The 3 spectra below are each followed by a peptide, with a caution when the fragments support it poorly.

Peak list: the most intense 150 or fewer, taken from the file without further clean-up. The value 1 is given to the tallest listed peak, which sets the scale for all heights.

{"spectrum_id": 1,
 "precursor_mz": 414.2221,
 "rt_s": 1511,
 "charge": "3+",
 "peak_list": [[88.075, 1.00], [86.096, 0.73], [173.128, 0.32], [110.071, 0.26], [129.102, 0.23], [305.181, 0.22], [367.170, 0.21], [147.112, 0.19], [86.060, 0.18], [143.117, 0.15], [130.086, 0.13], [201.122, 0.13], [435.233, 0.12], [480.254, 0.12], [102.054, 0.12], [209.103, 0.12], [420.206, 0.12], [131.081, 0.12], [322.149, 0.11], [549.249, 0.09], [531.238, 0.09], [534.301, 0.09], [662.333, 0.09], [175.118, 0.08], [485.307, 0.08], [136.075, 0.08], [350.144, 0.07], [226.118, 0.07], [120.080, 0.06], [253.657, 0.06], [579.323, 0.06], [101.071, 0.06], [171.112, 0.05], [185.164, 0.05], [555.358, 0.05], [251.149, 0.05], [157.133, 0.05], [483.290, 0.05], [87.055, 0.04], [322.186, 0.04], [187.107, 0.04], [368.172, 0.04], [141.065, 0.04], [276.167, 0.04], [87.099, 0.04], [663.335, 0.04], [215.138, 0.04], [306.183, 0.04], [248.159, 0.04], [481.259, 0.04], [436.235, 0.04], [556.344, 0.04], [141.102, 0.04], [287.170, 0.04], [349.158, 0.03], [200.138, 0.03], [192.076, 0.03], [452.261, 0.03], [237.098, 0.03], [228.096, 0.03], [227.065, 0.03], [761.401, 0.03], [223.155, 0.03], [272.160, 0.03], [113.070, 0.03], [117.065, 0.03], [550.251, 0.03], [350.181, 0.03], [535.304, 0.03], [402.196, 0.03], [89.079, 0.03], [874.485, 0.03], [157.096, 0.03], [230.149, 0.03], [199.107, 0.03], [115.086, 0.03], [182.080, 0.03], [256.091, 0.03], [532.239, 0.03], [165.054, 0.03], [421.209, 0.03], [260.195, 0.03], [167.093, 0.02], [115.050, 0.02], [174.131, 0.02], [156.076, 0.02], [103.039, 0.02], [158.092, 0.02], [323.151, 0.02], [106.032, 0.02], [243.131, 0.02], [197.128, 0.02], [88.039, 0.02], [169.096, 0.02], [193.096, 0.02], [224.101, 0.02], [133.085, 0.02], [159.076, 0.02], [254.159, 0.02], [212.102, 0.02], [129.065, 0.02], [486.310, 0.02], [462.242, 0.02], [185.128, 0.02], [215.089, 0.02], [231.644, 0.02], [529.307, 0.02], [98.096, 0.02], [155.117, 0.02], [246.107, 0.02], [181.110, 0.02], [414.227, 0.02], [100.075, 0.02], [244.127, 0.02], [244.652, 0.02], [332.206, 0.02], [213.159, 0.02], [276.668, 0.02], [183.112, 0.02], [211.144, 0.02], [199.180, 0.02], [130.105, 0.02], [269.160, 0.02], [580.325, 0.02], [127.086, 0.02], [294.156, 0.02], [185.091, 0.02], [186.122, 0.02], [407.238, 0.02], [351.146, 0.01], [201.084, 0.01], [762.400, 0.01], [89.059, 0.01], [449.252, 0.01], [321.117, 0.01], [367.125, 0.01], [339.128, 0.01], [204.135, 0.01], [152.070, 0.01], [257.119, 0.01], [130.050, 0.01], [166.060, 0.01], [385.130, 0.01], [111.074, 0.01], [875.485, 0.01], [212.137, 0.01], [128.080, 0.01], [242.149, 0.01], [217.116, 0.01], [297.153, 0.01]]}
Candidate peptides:
1) [Carbamidomethyl]-TAHIVLEDGTK | 90%
Matched intensity: 41%; Residues the ladder does not order: A2-H3
Ion assignments:
86.096	Imm-L/I
87.099	Imm-L/I iso1
88.039	Imm-D
102.054	Imm-E
110.071	Imm-H
111.074	Imm-H iso1
129.102	y1-H2O
130.086	y1-NH3
130.105	y1-H2O iso1
131.081	a1
147.112	y1
159.076	b1
212.102	b2-H2O
230.149	y2-H2O
248.159	y2
287.170	y3-H2O
305.181	y3
306.183	y3 iso1
322.186	int(AHI)
349.158	b3-H2O
367.170	b3
368.172	b3 iso1
402.196	y4-H2O
420.206	y4
421.209	y4 iso1
452.261	a4
462.242	b4-H2O
480.254	b4
481.259	b4 iso1
531.238	y5-H2O
532.239	y5-H2O iso1
549.249	y5
550.251	y5 iso1
579.323	b5
580.325	b5 iso1
662.333	y6
663.335	y6 iso1
761.401	y7
762.400	y7 iso1
874.485	y8
875.485	y8 iso1

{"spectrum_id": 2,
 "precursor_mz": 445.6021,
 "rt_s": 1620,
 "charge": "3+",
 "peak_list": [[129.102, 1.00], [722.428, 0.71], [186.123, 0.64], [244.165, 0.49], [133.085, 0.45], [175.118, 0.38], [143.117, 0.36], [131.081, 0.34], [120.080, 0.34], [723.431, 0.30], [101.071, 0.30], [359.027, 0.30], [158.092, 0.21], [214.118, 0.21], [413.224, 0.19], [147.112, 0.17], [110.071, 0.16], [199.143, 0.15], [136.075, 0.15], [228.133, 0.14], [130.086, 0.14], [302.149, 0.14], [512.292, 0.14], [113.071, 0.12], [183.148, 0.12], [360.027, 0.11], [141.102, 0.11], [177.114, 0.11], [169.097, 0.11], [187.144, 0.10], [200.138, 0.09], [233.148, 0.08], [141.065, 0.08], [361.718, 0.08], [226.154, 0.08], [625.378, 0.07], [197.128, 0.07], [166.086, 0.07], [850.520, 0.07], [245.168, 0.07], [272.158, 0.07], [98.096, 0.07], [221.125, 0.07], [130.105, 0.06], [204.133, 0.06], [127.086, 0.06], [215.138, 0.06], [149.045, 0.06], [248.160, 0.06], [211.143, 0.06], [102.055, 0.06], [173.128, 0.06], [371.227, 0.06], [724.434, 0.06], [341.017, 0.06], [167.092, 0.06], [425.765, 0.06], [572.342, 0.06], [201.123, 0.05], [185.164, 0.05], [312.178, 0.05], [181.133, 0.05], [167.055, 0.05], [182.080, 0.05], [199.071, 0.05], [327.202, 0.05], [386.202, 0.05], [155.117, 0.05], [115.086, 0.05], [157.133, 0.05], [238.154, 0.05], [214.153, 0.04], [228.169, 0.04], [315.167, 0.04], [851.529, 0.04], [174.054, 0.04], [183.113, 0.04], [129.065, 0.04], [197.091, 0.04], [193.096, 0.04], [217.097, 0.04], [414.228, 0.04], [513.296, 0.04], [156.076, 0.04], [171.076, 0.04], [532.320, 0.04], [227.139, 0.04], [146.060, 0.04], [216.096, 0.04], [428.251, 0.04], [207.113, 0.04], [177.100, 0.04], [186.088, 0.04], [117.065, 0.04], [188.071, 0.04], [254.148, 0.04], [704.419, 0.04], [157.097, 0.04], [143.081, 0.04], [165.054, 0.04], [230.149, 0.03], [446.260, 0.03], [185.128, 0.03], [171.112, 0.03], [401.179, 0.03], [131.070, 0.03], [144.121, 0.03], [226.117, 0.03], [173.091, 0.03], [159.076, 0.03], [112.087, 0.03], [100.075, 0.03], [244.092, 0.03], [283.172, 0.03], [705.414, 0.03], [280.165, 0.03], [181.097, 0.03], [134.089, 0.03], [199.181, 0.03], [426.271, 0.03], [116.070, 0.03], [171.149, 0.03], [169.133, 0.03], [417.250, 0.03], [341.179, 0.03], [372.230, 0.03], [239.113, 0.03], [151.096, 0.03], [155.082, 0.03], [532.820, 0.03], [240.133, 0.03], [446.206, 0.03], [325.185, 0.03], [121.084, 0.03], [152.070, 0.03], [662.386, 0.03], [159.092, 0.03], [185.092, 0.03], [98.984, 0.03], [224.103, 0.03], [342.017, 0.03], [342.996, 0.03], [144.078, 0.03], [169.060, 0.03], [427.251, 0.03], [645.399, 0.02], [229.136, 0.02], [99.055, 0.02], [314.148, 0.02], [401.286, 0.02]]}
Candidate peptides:
1) [Carbamidomethyl]-TLNVKPLVTHR | 85%
Matched intensity: 30%; Residues the ladder does not order: none
Ion assignments:
110.071	Imm-H
112.087	Imm-R-NH3
131.081	a1
158.092	y1-NH3
159.076	b1
175.118	y1
207.113	y3++
244.165	a2
245.168	a2 iso1
254.148	b2-H2O
272.158	b2
312.178	y2
327.202	int(LNV)
361.718	y6++
386.202	b3
413.224	y3
414.228	y3 iso1
417.250	y7-NH3++
425.765	y7++
426.271	y7++ iso1
512.292	y4
513.296	y4 iso1
532.320	y9++
532.820	y9++ iso1
625.378	y5
704.419	y6-H2O
722.428	y6
723.431	y6 iso1
724.434	y6 iso2
850.520	y7
851.529	y7 iso1

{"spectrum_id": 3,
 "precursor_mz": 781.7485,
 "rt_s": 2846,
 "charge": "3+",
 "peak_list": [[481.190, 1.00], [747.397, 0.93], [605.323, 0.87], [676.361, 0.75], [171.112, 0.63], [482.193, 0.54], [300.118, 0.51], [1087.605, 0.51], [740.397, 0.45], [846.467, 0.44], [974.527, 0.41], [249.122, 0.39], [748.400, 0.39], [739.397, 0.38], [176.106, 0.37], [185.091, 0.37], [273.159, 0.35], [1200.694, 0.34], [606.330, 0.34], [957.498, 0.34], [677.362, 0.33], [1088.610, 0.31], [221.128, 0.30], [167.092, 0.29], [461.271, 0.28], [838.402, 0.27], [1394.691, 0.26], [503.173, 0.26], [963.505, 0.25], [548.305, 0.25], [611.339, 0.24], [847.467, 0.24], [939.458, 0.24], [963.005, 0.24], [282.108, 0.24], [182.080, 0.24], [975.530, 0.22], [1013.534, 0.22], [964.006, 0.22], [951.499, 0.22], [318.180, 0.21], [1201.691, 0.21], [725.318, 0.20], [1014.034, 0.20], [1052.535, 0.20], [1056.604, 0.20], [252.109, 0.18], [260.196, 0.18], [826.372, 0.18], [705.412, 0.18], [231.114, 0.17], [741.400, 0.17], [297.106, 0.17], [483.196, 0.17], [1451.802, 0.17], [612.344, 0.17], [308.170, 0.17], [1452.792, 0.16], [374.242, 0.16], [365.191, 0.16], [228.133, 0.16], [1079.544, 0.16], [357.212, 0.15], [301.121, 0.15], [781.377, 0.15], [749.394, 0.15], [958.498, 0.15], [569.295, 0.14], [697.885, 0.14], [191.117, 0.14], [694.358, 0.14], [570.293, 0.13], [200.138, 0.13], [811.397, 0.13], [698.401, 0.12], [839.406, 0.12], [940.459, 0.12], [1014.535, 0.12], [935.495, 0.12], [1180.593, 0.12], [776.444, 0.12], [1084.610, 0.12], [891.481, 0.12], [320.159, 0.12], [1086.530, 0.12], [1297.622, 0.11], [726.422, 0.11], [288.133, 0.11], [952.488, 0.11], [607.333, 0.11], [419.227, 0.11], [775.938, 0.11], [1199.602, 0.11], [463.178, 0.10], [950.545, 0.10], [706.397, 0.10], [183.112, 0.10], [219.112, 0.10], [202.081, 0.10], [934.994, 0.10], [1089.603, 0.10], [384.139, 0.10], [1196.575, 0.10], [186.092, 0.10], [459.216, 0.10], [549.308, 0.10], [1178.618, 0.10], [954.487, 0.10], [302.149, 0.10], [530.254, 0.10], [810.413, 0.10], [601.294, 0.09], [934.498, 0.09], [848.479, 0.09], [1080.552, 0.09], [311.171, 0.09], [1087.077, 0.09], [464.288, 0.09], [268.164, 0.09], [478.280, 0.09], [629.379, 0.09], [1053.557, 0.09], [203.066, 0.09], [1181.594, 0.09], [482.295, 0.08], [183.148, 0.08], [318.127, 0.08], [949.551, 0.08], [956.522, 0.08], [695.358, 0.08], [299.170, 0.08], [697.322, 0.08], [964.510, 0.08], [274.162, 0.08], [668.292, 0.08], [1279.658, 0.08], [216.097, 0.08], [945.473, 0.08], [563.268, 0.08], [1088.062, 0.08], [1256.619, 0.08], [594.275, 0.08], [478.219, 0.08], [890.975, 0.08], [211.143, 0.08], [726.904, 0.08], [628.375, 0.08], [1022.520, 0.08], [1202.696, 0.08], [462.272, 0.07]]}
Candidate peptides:
1) VAFTGSTEVGH[Carbamidomethyl]LIQVAAGSSNLK | 75%
Ion assignments:
171.112	b2
191.117	int(AF-CO)
200.138	int(QV-CO)
202.081	int(SN)
216.097	int(AGS)
219.112	int(AF)
221.128	int(FT-CO)
228.133	int(QV)
231.114	int(FT-H2O)
249.122	int(FT)
252.109	int(GH[Carbamidomethyl])
260.196	y2
299.170	int(QVA)
300.118	int(STE-H2O)
301.121	int(STE-H2O) iso1
302.149	int(AFT-H2O)
308.170	int(H[Carbamidomethyl]L)
318.127	int(STE)
318.180	b3
320.159	int(AFT)
357.212	y3-NH3
365.191	y8-H2O++
374.242	y3
419.227	b4
461.271	y4
462.272	y4 iso1
478.280	int(GH[Carbamidomethyl]LI)
548.305	y5
549.308	y5 iso1
563.268	b11-H2O++
605.323	y6
606.330	y6 iso1
607.333	y6 iso2
676.361	y7
677.362	y7 iso1
697.885	y13++
747.397	y8
748.400	y8 iso1
775.938	y15++
776.444	y15++ iso1
846.467	y9
847.467	y9 iso1
890.975	y17++
891.481	y17++ iso1
934.498	y18++
934.994	y18++ iso1
935.495	y18++ iso2
954.487	y19-NH3++
956.522	y10-H2O
957.498	y10-NH3
958.498	y10-NH3 iso1
963.005	y19++
963.505	y19++ iso1
964.006	y19++ iso2
964.510	y19++ iso3
974.527	y10
975.530	y10 iso1
1013.534	y20++
1014.034	y20++ iso1
1014.535	y20++ iso2
1087.077	y21++
1087.605	y11
1088.610	y11 iso1
1200.694	y12
1201.691	y12 iso1
1202.696	y12 iso2
1256.619	b12
1451.802	y14
1452.792	y14 iso1

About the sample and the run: Runs compare knockout and wild-type samples across two acquisition batches. The later batch pairs liver and lung samples from individual knockout and wild-type animals; the earlier batch splits samples into H and L groups. Proteins were subjected to digestion with trypsin. Fragmentation type: HCD.